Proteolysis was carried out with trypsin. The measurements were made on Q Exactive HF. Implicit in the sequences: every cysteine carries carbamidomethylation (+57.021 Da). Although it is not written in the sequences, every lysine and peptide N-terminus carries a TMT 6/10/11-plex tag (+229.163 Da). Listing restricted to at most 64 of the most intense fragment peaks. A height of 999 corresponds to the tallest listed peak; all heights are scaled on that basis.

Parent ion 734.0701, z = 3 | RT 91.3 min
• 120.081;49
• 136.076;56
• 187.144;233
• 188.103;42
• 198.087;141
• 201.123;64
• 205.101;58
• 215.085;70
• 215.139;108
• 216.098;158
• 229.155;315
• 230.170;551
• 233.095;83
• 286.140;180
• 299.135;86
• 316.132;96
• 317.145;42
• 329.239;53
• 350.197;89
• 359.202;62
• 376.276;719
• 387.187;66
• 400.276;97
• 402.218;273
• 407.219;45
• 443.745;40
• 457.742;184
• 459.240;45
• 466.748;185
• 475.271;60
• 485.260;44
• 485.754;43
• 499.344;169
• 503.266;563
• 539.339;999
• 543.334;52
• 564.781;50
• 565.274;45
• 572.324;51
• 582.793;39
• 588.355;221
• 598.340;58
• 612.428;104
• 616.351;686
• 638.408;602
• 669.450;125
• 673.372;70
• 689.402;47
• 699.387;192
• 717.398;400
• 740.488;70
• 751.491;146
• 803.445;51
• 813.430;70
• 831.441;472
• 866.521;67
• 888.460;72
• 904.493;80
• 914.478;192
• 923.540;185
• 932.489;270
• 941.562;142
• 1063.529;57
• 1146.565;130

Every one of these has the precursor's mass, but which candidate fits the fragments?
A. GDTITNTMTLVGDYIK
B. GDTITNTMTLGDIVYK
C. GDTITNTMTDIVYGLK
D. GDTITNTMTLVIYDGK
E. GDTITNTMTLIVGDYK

B: GDTITNTMTLGDIVYK. Looking at matched b and y ions, we get 9 for A, 13 for B, 8 for C, 9 for D and 10 for E.

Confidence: confident
Interpreted peaks: y1+ at 376.276; y2+ at 539.339; y3+ at 638.408; y4+ at 751.491; y5+ at 866.521; y6+ at 923.540; b2+ at 402.218; b3+ at 503.266; b4+ at 616.351; b5+ at 717.398; b6+ at 831.441; b7+ at 932.489; b8+ at 1063.529; b3-H2O+ at 485.260; b4-H2O+ at 598.340; b5-H2O+ at 699.387; b6-H2O+ at 813.430; b7-H2O+ at 914.478; b9-H2O+ at 1146.565; a3+ at 475.271; a4+ at 588.355; a5+ at 689.402; a6+ at 803.445; a7+ at 904.493; TI-CO internal at 187.144; TN-CO internal at 188.103; TN-H2O internal at 198.087; TM-CO internal at 205.101; TM-H2O internal at 215.085; TI internal at 215.139; TN internal at 216.098; TM internal at 233.095; LGD internal at 286.140; TNT-H2O internal at 299.135; TNT internal at 317.145; TLGD internal at 387.187; imm Y at 136.076; intact tag at 230.170